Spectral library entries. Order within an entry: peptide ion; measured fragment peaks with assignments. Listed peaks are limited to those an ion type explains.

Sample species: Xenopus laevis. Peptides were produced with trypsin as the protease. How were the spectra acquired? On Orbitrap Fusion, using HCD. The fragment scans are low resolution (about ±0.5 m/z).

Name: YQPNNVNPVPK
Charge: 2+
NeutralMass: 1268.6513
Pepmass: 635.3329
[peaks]
m/z 147.1: 16 "y1"
m/z 244.1: 75 "y2"
m/z 275.1: 18 "b2-NH3"
m/z 292.0: 27 "b2"
m/z 326.1: 9 "y3-NH3"
m/z 389.1: 33 "b3"
m/z 440.2: 24 "y4"
m/z 536.2: 18 "y5-H2O"
m/z 554.2: 17 "y5"
m/z 617.3: 19 "b5"
m/z 626.3: 14 "precursor-H2O(2+)"
m/z 961.4: 11 "y9-NH3"
m/z 978.4: 100 "y9"
m/z 979.4: 53 "y9 isotope"
Match confidence: 0.99

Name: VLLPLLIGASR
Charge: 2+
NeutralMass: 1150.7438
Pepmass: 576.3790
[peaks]
m/z 175.1: 5 "y1"
m/z 185.1: 38 "a2"
m/z 213.1: 70 "b2"
m/z 326.2: 7 "b3"
m/z 390.1: 17 "y4"
m/z 391.2: 4 "y4 isotope"
m/z 413.8: 34 "y8(2+)"
m/z 423.2: 2 "b4"
m/z 470.6: 8 "y9(2+)"
m/z 503.2: 19 "y5"
m/z 504.2: 7 "y5 isotope"
m/z 616.3: 29 "y6"
m/z 617.4: 8 "y6 isotope"
m/z 729.4: 13 "y7"
m/z 730.4: 6 "y7 isotope"
m/z 826.4: 100 "y8"
m/z 827.4: 62 "y8 isotope"
m/z 939.5: 16 "y9"
Match confidence: 0.99

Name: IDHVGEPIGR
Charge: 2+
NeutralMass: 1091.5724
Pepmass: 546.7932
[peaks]
m/z 201.1: 6 "a2"
m/z 348.1: 15 "b3-H2O"
m/z 366.1: 41 "b3"
m/z 367.1: 8 "b3 isotope"
m/z 425.2: 7 "y4-NH3"
m/z 432.8: 52 "y8(2+)"
m/z 437.3: 9 "a4"
m/z 442.2: 29 "y4"
m/z 465.2: 13 "b4"
m/z 490.3: 25 "y9(2+)"
m/z 537.5: 12 "precursor-H2O(2+)"
m/z 628.2: 100 "y6"
m/z 629.2: 40 "y6 isotope"
m/z 651.2: 5 "b6"
m/z 727.3: 43 "y7"
m/z 864.4: 7 "y8"
Match confidence: 0.99

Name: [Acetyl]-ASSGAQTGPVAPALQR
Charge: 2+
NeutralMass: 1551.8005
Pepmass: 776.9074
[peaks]
m/z 175.1: 14 "y1"
m/z 201.1: 12 "b2"
m/z 270.2: 19 "b3-H2O"
m/z 303.1: 16 "y2"
m/z 317.1: 12 "a4"
m/z 327.1: 53 "b4-H2O"
m/z 345.1: 51 "b4"
m/z 416.1: 39 "b5 or y3"
m/z 560.4: 12 "y11-H2O(2+)"
m/z 584.3: 87 "y5"
m/z 585.3: 33 "y5 isotope"
m/z 627.2: 10 "b7-H2O"
m/z 645.1: 21 "b7"
m/z 655.3: 49 "y6"
m/z 656.2: 18 "y6 isotope"
m/z 684.3: 12 "b8-H2O"
m/z 851.4: 77 "y8"
m/z 852.4: 40 "y8 isotope"
m/z 908.4: 100 "y9"
m/z 909.4: 58 "y9 isotope"
m/z 1009.5: 71 "y10"
m/z 1010.4: 43 "y10 isotope"
m/z 1120.6: 12 "y11-NH3 or b13-NH3"
m/z 1137.5: 28 "y11 or b13"
Match confidence: 0.99

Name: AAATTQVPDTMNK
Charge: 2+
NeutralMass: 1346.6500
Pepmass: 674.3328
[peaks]
m/z 129.1: 22 "y1-H2O"
m/z 143.0: 24 "b2"
m/z 147.1: 11 "y1"
m/z 214.1: 13 "b3"
m/z 261.3: 14 "y2"
m/z 493.2: 17 "y4"
m/z 705.2: 100 "y6"
m/z 706.2: 41 "y6 isotope"
m/z 804.2: 29 "y7"
m/z 805.3: 15 "y7 isotope"
m/z 915.3: 12 "y8-NH3"
m/z 932.4: 13 "y8"
m/z 1033.3: 20 "y9"
m/z 1034.3: 13 "y9 isotope"
m/z 1134.4: 10 "y10"
Match confidence: 0.99

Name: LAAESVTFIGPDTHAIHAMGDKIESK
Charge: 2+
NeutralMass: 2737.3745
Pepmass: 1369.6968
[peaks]
m/z 256.1: 29 "b3"
m/z 385.3: 48 "b4"
m/z 604.4: 57 "y5"
m/z 776.3: 33 "y7"
m/z 801.4: 60 "b8-H2O"
m/z 875.6: 73 "y16(2+)"
m/z 903.9: 49 "y17(2+)"
m/z 907.3: 41 "y8"
m/z 915.5: 28 "b9-NH3"
m/z 960.5: 26 "y18(2+) or y9-H2O"
m/z 1034.3: 44 "y19(2+)"
m/z 1084.9: 100 "y20(2+)"
m/z 1115.4: 91 "y10"
m/z 1134.4: 48 "y21(2+)"
m/z 1177.8: 82 "y22(2+)"
m/z 1188.7: 38 "b23(2+)"
m/z 1241.9: 29 "y23(2+)"
m/z 1278.1: 60 "y24(2+)"
m/z 1296.8: 27 "b25(2+)"
m/z 1537.6: 37 "y14"
m/z 1538.6: 39 "y14 isotope"
m/z 1806.8: 69 "y17"
m/z 1807.8: 47 "y17 isotope"
Match confidence: 0.99